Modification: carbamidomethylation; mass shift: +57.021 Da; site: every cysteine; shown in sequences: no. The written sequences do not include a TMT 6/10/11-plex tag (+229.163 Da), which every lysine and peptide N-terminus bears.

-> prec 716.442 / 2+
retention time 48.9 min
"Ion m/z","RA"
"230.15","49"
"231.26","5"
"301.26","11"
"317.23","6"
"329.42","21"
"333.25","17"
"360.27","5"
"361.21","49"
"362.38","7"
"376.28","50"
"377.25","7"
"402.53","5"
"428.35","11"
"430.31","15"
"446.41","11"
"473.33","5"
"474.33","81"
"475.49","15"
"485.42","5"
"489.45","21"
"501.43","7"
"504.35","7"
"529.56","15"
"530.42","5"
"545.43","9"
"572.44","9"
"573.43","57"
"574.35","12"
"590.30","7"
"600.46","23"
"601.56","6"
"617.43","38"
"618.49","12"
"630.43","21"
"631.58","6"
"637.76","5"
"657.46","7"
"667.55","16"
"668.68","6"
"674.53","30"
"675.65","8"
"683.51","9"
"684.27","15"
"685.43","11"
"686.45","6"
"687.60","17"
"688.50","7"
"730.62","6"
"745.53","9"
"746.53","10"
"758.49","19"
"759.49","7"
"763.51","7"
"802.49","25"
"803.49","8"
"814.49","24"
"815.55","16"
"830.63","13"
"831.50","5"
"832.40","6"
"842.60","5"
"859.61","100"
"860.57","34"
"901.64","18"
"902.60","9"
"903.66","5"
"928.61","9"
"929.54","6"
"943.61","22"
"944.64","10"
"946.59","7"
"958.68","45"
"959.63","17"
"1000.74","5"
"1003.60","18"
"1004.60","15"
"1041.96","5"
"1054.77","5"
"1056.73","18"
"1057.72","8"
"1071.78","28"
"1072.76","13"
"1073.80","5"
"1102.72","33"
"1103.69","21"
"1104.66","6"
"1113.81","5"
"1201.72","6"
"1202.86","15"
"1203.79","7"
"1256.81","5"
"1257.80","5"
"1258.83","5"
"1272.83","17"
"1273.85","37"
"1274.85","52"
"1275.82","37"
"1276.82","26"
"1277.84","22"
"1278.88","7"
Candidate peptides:
* MLVGGAGQIK (0.99)
Elemental formula: C58[13C]8H116N14[15N]2O16S; Explained intensity: 55%; Cleavages seen: 9 of 9; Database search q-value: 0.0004; Taxon: Pelagomonas calceolata; Precursor neutral mass: 1430.869 Da; Order taken from the database: none
Peak assignments:
333.25	a(1)
361.21	b(1)
362.38	b(1) M+1
376.28	y(1)
377.25	y(1) M+1
430.31	y(7)^2
446.41	a(2)
474.33	b(2)
475.49	b(2) M+1
489.45	y(2)
545.43	a(3)
573.43	b(3)
574.35	b(3) M+1
600.46	y(3)-17
601.56	y(3)-17 M+1
617.43	y(3)
618.49	y(3) M+1
630.43	b(4)
631.58	b(4) M+1
657.46	y(4)-17
674.53	y(4)
675.65	y(4) M+1
687.60	b(5)
688.50	b(5) M+1
745.53	y(5)
758.49	b(6)
759.49	b(6) M+1
802.49	y(6)
803.49	y(6) M+1
842.60	y(7)-17
859.61	y(7)
860.57	y(7) M+1
943.61	b(8)
944.64	b(8) M+1
958.68	y(8)
959.63	y(8) M+1
1054.77	y(9)-17
1056.73	b(9)
1057.72	b(9) M+1
1071.78	y(9)
1072.76	y(9) M+1

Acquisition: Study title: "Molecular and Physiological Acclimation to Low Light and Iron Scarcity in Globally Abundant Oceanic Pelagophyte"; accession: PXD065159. The sample is from Pelagomonas calceolata. Sample details: strain: CCMP1756; material: cells; medium: Aquil synthetic seawater; mixed conditions: iron replete, deplete and resupply at high and low light, day and night, plus pooled reference; fraction: 9. Cleavage enzyme: trypsin. Instrument: LTQ Orbitrap Velos, CID. MS2 resolution: low (0.5 m/z tolerance).